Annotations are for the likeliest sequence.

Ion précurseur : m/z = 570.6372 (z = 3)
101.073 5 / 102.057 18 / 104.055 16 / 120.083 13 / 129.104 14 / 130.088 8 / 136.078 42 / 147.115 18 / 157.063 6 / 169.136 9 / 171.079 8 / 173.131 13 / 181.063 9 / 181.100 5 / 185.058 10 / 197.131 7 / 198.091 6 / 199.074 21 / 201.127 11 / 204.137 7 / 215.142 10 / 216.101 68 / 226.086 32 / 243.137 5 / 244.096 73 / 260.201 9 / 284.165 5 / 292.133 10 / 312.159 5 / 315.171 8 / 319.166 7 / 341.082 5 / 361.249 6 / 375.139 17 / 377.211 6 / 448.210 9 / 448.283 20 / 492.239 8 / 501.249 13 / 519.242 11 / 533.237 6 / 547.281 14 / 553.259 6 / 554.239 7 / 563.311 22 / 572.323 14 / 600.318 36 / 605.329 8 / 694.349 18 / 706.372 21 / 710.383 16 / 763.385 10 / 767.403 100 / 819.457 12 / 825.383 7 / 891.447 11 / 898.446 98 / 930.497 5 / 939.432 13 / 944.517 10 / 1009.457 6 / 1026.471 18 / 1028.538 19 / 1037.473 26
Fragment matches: imm. Y at 136.08, b6 at 600.32, y6 at 706.37, imm. E at 102.06, y1 at 147.12, a6 at 572.32, y1-H2O at 129.10, y9-NH3²⁺ at 547.28, b5 at 501.25, y7 at 819.46, b8 at 891.45, b7 at 763.39, y1-NH3 at 130.09, y4 at 492.24, y10²⁺ at 605.33, y3 at 377.21, imm. Q at 101.07, y8-NH3 at 930.50
Candidate peptides:
1. RASEGVYQITLDTEK - very strong
Formula: C73H120N20O27
Intensity explained: 24%
Protein's organism: Carnobacterium divergens
Measured neutral mass: 1708.890 Da
Order not fixed by the main ion series: R1-G5, T10-L11, T13-E14
Probably mixed in: NEMGFDSTLK, 2+, precursor 571.27. Ions: b2 at 244.10, y2 at 260.20, y3 at 361.25, b3 at 375.14, y4 at 448.28, y5 at 563.31, y6 at 710.38, y7 at 767.40, y8 at 898.45

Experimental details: Sample details: material: bacterial cells; medium: meat simulation medium; time: exponential growth phase. Digested with trypsin. Setup: Q Exactive HF-X, HCD.